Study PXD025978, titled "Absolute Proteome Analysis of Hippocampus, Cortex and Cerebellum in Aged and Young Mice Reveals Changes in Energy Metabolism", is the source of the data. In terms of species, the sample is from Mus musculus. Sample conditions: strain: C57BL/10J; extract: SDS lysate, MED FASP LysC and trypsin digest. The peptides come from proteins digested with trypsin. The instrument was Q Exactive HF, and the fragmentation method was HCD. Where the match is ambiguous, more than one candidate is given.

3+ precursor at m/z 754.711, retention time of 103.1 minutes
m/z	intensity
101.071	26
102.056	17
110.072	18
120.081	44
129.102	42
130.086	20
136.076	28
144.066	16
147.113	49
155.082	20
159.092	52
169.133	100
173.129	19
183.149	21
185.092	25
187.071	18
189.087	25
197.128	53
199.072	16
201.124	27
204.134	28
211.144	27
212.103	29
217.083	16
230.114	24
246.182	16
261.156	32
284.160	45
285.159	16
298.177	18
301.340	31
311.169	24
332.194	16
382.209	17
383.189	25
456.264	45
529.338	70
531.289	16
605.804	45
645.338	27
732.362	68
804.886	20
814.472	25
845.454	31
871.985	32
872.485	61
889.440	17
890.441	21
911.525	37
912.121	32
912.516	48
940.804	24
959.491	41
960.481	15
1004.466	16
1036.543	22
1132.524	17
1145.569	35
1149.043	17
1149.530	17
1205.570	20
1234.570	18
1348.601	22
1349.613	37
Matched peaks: [(101.071, "a2"), (102.056, "immonium E"), (120.081, "immonium F"), (129.102, "y1-H2O"), (130.086, "y1-NH3"), (147.113, "y1"), (159.092, "immonium W"), (204.134, "y2"), (212.103, "b3-H2O"), (230.114, "b3"), (311.169, "b4-H2O"), (332.194, "y3"), (382.209, "b5-H2O"), (531.289, "y5"), (645.338, "y6"), (732.362, "y7"), (845.454, "y8"), (889.440, "b9"), (959.491, "y9"), (1145.569, "y10")]
Potential peptides:
1. GATVAFLNDEVWNLSNAQQGK (99%)
Molecular formula: C99H152N28O33 | Theoretical neutral mass: 2261.1077 Da | Explained intensity: 33% | Backbone bonds with an ion: 11 of 20 | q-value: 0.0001 | From protein: Quinone oxidoreductase-like protein 1 (Cryzl1, Q921W4) | Location: 278-298 | Protein's organism: Mus musculus